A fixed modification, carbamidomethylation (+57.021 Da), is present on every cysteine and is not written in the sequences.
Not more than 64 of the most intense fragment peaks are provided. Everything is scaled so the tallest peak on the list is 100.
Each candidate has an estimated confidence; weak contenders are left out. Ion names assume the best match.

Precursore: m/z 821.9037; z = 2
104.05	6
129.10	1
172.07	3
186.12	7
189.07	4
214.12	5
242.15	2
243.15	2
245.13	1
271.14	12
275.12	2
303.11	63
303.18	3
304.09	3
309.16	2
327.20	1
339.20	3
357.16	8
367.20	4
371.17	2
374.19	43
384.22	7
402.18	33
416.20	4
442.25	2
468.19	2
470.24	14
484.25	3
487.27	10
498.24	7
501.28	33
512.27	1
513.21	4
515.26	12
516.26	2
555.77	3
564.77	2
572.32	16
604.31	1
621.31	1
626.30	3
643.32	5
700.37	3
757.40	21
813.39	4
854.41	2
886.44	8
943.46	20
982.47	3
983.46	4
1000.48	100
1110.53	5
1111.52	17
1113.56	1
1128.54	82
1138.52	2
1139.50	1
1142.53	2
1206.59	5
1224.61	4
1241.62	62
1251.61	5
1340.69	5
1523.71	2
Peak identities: 104.05 is immonium M, 172.07 is int(GN), 186.12 is int(NV-CO), 189.07 is b2, 214.12 is int(NV), 242.15 is int(LQ), 271.14 is int(GNV), 275.12 is a3, 303.11 is b3, 303.18 is y2, 327.20 is int(NVL), 374.19 is a4, 384.22 is int(GNVL), 402.18 is b4, 484.25 is y4-NH3, 487.27 is a5, 498.24 is b5-NH3, 501.28 is y4, 515.26 is b5, 555.77 is y11-H2O++, 564.77 is y11++, 572.32 is y5, 621.31 is y12++, 626.30 is b6-NH3, 643.32 is b6, 757.40 is y7, 813.39 is parent-NH3++, 886.44 is y8, 943.46 is y9, 982.47 is y10-H2O, 983.46 is y10-NH3, 1000.48 is y10, 1110.53 is y11-H2O, 1111.52 is y11-NH3, 1128.54 is y11, 1142.53 is b12, 1241.62 is y12, 1340.69 is y13
Peptide: MGNVLQGGEGQAPTRQ - near certain
Mods: none
Formula: C66H111N23O24S
Error: +2.2 ppm
Share of listed intensity explained: 88%
Neutral mass: 1641.793 Da
Stretches of unproven order: M1-G2, G10-Q11, P13-T14, R15-Q16

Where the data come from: The analysed material came from Homo sapiens. The peptide ions were fragmented by HCD.